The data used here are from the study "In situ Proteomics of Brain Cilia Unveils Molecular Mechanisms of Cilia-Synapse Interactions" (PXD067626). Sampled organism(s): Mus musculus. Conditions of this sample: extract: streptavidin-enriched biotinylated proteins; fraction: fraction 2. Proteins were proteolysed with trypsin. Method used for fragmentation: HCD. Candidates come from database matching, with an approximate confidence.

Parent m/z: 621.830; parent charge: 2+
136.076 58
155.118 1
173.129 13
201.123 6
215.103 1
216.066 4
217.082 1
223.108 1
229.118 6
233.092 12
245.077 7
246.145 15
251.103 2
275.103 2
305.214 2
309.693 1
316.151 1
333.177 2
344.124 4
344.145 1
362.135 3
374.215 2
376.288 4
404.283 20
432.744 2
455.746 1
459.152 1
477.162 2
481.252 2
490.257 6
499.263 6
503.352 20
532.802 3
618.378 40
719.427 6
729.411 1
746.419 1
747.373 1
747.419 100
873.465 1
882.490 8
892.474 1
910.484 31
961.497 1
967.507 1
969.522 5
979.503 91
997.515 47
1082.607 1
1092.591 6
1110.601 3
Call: (+304.21)-VVDEYSLN (prob. 0.99)
Elemental formula: C49[13C]7H88N10[15N]2O19 | Theoretical neutral mass: 1241.6464 Da | Explained intensity: 91% | Cleavages seen: 7 of 7 | Source protein: Hexokinase-1 (Hk1, P17710) | Residues: 784-791 | Observed mass: 1241.645 Da | Cleavage: one end was not made by the enzyme
Peaks accounted for:
Imm-Y: 136.076
int(SL-28): 173.129
int(SL): 201.123
int(VD): 215.103
int(DE-28): 217.082
int(YS-28): 223.108
y2-17: 229.118
int(YS-18): 233.092
int(DE): 245.077
y2: 246.145
int(YS): 251.103
intact tag: 305.214
y3-17: 316.151
y3: 333.177
int(VDE): 344.145
a1: 376.288
b1: 404.283
b2: 503.352
b3: 618.378
a4: 719.427
b4-18: 729.411
b4: 747.419
a5: 882.490
b5-18: 892.474
b5: 910.484
a6: 969.522
b6-18: 979.503
b6: 997.515
a7: 1082.607
b7-18: 1092.591
b7: 1110.601